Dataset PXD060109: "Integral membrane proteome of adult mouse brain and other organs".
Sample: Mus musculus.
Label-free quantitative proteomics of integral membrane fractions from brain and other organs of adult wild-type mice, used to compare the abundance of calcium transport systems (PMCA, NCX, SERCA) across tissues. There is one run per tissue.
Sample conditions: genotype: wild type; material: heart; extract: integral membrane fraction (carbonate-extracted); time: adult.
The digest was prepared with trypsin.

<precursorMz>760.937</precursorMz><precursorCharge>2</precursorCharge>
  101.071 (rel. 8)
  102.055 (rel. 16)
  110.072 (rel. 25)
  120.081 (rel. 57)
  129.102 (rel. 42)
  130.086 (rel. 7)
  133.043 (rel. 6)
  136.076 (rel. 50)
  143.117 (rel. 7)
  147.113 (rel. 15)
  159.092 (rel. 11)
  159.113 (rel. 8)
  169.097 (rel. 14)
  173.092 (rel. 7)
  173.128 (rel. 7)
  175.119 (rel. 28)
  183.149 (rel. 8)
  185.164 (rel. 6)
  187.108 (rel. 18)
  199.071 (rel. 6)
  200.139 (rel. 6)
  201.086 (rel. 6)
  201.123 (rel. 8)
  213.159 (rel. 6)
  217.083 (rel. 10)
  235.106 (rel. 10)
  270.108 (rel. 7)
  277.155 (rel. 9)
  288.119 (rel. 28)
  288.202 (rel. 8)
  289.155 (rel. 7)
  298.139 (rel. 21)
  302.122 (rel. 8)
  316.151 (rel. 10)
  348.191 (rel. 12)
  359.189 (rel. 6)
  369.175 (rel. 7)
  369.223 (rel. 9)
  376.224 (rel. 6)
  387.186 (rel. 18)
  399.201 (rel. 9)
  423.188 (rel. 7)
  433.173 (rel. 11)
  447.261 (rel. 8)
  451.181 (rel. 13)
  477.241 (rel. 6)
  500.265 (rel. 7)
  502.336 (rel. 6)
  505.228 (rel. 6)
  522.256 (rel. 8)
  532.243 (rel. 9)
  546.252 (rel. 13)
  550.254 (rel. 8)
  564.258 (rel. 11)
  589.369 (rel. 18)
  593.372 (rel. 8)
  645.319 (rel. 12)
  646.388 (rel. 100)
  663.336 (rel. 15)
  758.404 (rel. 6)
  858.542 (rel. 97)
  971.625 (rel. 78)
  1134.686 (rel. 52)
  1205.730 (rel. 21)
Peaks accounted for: y1 +R = 175.12 | y2 +L = 288.20 | y4 +TI = 502.34 | y5 +S = 589.37 | y6 +G = 646.39 | y8 +VL = 858.54 | y9 +L = 971.63 | y10 +Y = 1134.69 | y11 +A = 1205.73 | b2 +VS = 187.11 | b3 +E = 316.15 | b4 +A = 387.19 | b5 +Y = 550.25 | b6 +L = 663.34 | b2-H2O = 169.10 | b3-H2O = 298.14 | b4-H2O = 369.18 | b5-H2O = 532.24 | b6-H2O = 645.32 | a2 = 159.11 | a5 = 522.26 | internal EA-CO = 173.09 | internal LV-CO = 185.16 | internal SE-H2O = 199.07 | internal EA = 201.09 | internal LV = 213.16 | internal SE = 217.08 | internal AY = 235.11 | internal SEA-H2O = 270.11 | internal YL = 277.16 | internal SEA = 288.12 | internal AYL = 348.19 | internal YLV = 376.22 | internal AYLV = 447.26 | internal SEAY = 451.18 | immonium E = 102.06 | immonium Y = 136.08
Assignment: VSEAYLVLGSTILR (confident, 99%)
Modified residues: none; Calculated mass: 1519.8610 Da; Matched intensity: 70%; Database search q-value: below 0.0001; Protein: DnaJ homolog subfamily C member 30, mitochondrial (Dnajc30, P59041); Neutral mass: 1519.859 Da; Order not shown by the fragments: V1-S2, V7-L8, T11-I12